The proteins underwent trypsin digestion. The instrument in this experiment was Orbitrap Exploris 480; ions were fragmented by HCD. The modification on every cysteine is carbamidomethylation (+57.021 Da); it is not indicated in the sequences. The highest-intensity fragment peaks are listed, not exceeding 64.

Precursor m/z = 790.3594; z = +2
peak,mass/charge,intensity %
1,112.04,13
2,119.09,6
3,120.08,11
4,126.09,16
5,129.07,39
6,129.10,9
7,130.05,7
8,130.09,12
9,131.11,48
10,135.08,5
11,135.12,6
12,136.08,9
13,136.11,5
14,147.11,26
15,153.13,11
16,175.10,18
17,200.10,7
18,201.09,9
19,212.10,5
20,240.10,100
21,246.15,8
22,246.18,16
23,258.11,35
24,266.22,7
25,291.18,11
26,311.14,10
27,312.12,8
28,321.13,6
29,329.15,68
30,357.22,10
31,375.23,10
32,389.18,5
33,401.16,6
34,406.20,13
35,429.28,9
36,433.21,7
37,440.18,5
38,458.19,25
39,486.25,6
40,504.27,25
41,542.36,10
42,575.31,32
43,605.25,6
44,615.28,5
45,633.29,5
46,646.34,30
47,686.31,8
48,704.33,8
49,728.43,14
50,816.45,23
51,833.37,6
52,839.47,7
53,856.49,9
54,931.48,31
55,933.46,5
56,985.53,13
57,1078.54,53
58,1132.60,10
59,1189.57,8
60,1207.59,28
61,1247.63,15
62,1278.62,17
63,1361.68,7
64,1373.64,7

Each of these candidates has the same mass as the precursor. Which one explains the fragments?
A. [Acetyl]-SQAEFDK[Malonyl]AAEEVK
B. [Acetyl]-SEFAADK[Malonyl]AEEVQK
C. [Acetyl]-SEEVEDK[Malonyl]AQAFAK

The answer is A. How many b and y ions does each candidate match? 11 for A, 2 for B and 2 for C.

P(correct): 99%
Peak annotations:
147.11  y1
246.18  y2
375.23  y3
504.27  y4
575.31  y5
646.34  y6
130.05  b1
258.11  b2
329.15  b3
458.19  b4
605.25  b5
129.10  y1-H2O
130.09  y1-NH3
486.25  y4-H2O
240.10  b2-H2O
311.14  b3-H2O
312.12  b3-NH3
440.18  b4-H2O
200.10  internal QA
201.09  internal AE
401.16  internal DK[Malonyl]A
120.08  imm F